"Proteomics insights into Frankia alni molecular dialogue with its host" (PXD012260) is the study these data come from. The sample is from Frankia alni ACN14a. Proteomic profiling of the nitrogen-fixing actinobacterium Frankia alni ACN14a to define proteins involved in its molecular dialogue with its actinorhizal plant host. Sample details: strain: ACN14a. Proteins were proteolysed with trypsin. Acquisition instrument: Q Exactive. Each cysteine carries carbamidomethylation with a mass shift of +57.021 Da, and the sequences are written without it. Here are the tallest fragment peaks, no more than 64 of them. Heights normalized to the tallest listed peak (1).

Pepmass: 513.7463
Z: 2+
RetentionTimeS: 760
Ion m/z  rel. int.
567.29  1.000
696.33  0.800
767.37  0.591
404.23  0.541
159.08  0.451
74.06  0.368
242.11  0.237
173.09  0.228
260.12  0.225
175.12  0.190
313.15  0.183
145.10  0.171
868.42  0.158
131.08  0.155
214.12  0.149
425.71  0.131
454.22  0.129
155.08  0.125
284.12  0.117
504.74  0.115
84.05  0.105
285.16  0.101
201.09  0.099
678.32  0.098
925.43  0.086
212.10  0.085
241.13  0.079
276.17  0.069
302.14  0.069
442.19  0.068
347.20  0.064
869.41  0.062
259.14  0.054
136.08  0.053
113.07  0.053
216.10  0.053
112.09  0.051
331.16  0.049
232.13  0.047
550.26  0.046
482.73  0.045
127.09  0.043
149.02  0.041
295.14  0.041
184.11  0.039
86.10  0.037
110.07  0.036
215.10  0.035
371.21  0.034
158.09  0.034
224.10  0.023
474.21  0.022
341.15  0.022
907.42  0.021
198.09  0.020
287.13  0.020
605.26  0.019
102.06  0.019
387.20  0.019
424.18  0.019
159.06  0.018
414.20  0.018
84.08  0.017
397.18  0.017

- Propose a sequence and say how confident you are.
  {"TGTAEYGATR": 0.99}

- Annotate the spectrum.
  {"a1+": 74.06, "immonium E-H2O": 84.05, "immonium E": 102.06, "immonium R-NH3": 112.09, "a2+": 131.08, "immonium Y": 136.08, "internal-TA-CO": 145.10, "internal-TA-H2O": 155.08, "y1-NH3+": 158.09, "b2+": 159.08, "internal-TA": 173.09, "y1+": 175.12, "internal-AE": 201.09, "a3+": 232.13, "b3-H2O+": 242.11, "y2-NH3+": 259.14, "b3+": 260.12, "y2+": 276.17, "internal-TAE-H2O": 284.12, "internal-TAE": 302.14, "b4-H2O+": 313.15, "b4+": 331.16, "y3+": 347.20, "y4-NH3+": 387.20, "y4+": 404.23, "y8-H2O++": 425.71, "b5-H2O+": 442.19, "y9-H2O++": 454.22, "prec-H2O++": 504.74, "y5-NH3+": 550.26, "y5+": 567.29, "b6-H2O+": 605.26, "y6-H2O+": 678.32, "y6+": 696.33, "y7+": 767.37, "y8+": 868.42, "y9-H2O+": 907.42, "y9+": 925.43}

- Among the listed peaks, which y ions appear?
  y1, y2, y3, y4, y5, y6, y7, y8 and y9.

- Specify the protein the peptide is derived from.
  GMP synthase [glutamine-hydrolyzing] (guaA, Q0RRK6), residues 142 to 151.